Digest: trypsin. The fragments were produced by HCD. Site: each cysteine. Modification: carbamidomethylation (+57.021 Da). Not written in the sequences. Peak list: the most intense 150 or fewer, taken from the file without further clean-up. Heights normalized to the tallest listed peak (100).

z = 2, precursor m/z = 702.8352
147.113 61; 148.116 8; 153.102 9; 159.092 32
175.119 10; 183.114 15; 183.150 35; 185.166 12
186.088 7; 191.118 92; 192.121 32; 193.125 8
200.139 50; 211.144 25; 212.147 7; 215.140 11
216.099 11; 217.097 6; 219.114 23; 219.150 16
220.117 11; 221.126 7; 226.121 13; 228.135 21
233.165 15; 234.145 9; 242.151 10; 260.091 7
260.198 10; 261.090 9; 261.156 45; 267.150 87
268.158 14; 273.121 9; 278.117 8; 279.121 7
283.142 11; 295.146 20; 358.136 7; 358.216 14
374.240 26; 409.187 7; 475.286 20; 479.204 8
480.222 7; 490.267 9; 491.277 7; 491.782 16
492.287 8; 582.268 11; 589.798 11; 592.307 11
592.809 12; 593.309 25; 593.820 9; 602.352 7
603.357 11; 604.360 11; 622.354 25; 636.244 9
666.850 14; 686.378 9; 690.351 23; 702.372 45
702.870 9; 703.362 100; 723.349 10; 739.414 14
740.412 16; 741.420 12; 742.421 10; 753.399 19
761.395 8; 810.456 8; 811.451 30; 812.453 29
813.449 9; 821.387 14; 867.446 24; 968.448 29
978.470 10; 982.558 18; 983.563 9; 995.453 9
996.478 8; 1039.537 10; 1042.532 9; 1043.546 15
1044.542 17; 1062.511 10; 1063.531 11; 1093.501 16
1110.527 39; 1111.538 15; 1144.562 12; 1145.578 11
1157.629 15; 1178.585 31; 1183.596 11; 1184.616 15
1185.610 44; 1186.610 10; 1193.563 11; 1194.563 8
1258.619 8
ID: FFNENMFTLNK
Match probability: 99%
Alternatives: none close
Modifications: none | Monoisotopic mass: 1403.6544 Da | Precursor mass error: +1.0 ppm | Matched intensity: 24% | Neutral mass: 1403.656 Da | Residues whose order the peaks leave open: none
Peak annotations: 147.113 (y(1)), 148.116 (y(1) 13C), 261.156 (y(2)), 267.150 (a(2)), 295.146 (b(2)), 358.136 (internal NEN), 374.240 (y(3)), 409.187 (b(3)), 475.286 (y(4)), 622.354 (y(5)), 753.399 (y(6)), 867.446 (y(7)), 978.470 (y(8)-H2O), 996.478 (y(8)), 1093.501 (y(9)-NH3), 1110.527 (y(9)), 1111.538 (y(9) 13C)